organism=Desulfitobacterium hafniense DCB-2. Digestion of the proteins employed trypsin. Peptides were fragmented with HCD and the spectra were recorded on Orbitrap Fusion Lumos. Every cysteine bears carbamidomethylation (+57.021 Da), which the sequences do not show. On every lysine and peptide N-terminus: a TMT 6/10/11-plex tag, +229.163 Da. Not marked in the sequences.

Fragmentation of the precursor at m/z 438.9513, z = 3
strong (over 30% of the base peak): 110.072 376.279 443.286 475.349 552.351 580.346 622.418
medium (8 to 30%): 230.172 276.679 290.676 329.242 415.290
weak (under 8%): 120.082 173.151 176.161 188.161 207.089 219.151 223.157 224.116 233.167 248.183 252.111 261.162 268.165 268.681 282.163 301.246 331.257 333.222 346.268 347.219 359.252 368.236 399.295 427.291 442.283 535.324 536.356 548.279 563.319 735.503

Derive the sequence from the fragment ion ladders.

The neutral mass calculated from the precursor m/z 438.9513 and charge 3+ is 1313.832 Da.

y ladder from the C-terminus, baseline water + proton = 19.018:
y1 376.279: +357.261 = K(+229.16)
y2 475.349: +99.070 = V
y3 622.418: +147.069 = F
y4 735.503: +113.085 = L/I
Mass difference, last y ion to MH+: 579.34 = residues not identified by this step

b ladder (N-terminus first), start = proton (1.007):
b1 329.242: +328.235 = V with the terminal +229.16
b2 443.286: +114.044 = N
b3 580.346: +137.060 = H

The matching peptide is VNHIFVK; 1313.823 Da is its calculated mass. The mass differences alone cannot distinguish L from I.

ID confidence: 0.99
Fragment matches:
110.07: imm(H)
120.08: imm(F)
224.12: internal-NH-CO
230.17: cleaved tag
233.17: internal-IF-CO
252.11: internal-NH
261.16: internal-IF
282.16: b3-NH3++
290.68: b3++
301.25: a1
329.24: b1
347.22: b4++
359.25: y1-NH3
376.28: y1
415.29: a2
443.29: b2
475.35: y2
552.35: a3
563.32: b3-NH3
580.35: b3
622.42: y3
735.50: y4